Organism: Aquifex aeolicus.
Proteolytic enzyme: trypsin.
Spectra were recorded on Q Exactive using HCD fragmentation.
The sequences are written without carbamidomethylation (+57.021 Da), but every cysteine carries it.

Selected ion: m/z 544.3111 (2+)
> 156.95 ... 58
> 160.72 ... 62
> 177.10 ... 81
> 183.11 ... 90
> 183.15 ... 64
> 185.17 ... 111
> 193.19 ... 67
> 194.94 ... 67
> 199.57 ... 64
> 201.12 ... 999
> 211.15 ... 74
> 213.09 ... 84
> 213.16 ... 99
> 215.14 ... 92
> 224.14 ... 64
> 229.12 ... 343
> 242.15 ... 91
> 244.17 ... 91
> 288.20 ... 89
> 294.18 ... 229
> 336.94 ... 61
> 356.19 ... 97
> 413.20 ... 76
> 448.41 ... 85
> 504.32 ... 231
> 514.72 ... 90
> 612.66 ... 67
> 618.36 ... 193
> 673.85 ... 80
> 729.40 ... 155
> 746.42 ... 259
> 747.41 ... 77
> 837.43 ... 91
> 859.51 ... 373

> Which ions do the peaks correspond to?
y2 +FK 294.18, y4 +PL 504.32, y5 +N 618.36, y6 +Q 746.42, y7 +I 859.51, b2 +DI 229.12, y6-NH3 729.40, a2 201.12, int(PL-CO) 183.15, int(PL) 211.15, int(IQ) 242.15, int(IQN) 356.19

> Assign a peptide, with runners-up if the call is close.
DIIQNPLFK [almost certain]

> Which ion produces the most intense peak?
At m/z 201.12: a2, corresponding to the first 2 residues (DI), charge 1+, minus CO.